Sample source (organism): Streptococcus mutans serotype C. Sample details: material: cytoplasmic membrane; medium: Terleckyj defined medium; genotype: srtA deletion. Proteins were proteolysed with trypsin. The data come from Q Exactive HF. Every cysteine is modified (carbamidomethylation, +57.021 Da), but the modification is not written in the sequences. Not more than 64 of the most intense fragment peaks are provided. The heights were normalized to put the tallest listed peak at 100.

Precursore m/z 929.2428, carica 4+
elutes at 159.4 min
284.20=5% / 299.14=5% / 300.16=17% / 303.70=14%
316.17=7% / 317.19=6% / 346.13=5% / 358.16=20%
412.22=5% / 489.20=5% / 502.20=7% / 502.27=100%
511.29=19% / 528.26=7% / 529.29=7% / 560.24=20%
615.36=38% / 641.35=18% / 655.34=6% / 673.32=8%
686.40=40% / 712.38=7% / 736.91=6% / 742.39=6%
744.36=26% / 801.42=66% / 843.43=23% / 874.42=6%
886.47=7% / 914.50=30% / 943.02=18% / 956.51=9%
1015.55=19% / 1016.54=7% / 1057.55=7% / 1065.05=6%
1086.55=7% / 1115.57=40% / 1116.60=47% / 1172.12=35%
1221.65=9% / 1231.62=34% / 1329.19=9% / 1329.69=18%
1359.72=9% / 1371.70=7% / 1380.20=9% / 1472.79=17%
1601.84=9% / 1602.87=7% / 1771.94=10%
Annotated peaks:
- 300.16: internal-DIA
- 316.17: b3
- 317.19: y3
- 346.13: internal-TED
- 358.16: internal-LED
- 489.20: internal-MLED
- 502.27: y5
- 560.24: b5
- 615.36: y6
- 673.32: b6
- 686.40: y7
- 736.91: y14^2
- 744.36: b7
- 801.42: y8
- 843.43: b8
- 886.47: y17^2
- 914.50: y9
- 943.02: y18^2
- 956.51: b9
- 1015.55: y10
- 1057.55: b10
- 1065.05: y20^2
- 1115.57: y21^2
- 1116.60: y11
- 1172.12: y22^2
- 1221.65: y23^2
- 1231.62: y12
- 1329.19: y26^2
- 1329.69: y26^2 iso1
- 1359.72: y13
- 1371.70: b14
- 1472.79: y14
- 1601.84: y15
- 1771.94: y17
Peptide call: AMLEDIAVLTGGTVITEDLGLELKDTTIDALGQAAR
How sure: 0.99
Runners-up: none found
Precursor mass error: -0.6 ppm
Bonds covered: 25 of 35
Protein match: Chaperonin GroEL (groEL, Q8CWW6)
Taxon: Streptococcus mutans
Precursor neutral mass: 3712.942 Da
Residues the ladder does not order: A1-L3, E4-D5, G11-T13, E17-D18, G20-L21, G32-Q33, A34-R36